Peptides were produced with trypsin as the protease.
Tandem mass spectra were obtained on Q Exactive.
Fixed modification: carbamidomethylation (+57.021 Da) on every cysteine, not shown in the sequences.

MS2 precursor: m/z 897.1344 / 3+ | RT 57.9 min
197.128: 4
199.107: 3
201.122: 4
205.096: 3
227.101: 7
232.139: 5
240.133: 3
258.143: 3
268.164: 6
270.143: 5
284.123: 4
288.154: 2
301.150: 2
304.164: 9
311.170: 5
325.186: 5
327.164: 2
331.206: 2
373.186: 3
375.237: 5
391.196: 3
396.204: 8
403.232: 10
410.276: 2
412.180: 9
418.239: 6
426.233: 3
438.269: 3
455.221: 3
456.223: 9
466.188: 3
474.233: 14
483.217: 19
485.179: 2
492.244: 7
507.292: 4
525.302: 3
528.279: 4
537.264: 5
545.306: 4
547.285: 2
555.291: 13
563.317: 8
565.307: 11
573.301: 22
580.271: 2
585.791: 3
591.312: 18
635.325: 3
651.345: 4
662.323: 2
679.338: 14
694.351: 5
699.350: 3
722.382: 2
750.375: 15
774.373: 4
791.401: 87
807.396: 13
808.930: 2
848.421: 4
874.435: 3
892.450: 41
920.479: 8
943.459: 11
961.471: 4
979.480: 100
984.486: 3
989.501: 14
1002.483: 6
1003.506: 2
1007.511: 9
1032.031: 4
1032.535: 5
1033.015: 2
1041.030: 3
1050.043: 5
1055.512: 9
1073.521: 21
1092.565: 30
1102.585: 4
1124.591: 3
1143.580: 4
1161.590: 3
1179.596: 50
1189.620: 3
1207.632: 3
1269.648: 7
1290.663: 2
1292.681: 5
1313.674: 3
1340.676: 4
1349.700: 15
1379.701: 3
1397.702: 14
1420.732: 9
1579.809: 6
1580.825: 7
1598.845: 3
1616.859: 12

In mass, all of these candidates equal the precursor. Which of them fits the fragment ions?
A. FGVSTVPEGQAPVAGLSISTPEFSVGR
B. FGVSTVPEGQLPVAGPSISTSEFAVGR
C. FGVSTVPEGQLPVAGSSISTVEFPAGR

A; FGVSTVPEGQAPVAGLSISTPEFSVGR.

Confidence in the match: firm
Peak annotations: 979.48 is y9, 791.40 is y7, 1179.60 is y11, 892.45 is y8, 1092.57 is y10, 573.30 is b6-H2O, 1073.52 is b11, 483.22 is internal-PEGQA, 591.31 is b6, 1349.70 is y13, 1397.70 is b15, 474.23 is b5-H2O, 1616.86 is y16, 565.31 is y5, 412.18 is internal-PEGQ, 1420.73 is y14, 1055.51 is b11-H2O, 304.16 is b3, 396.20 is y7^2, 563.32 is a6, 227.10 is internal-PE, 1580.83 is b17-H2O 13C, 1269.65 is b13, 492.24 is b5, 1579.81 is b17-H2O, 268.16 is internal-APV, 418.24 is y4, 1002.48 is b10, 270.14 is internal-VST-H2O, 1050.04 is y21^2, 1292.68 is y12, 325.19 is internal-PVAG, 232.14 is y2, 694.35 is y6, 197.13 is internal-VP, 201.12 is internal-TV, 284.12 is internal-PEG, 961.47 is y9-H2O, 1340.68 is b14, 774.37 is y7-NH3, 373.19 is b4-H2O, 391.20 is b4, 1598.85 is y16-H2O, 205.10 is b2, 525.30 is internal-PVAGLS, 199.11 is internal-TP, 240.13 is internal-GLS-H2O, 1379.70 is b15-H2O, 438.27 is internal-PVAGL, 1161.59 is y11-H2O, 1041.03 is y21-H2O^2, 258.14 is internal-GLS, 874.44 is b9, 331.21 is y3, 580.27 is internal-PEGQAP, 808.93 is y16^2, 288.15 is internal-VST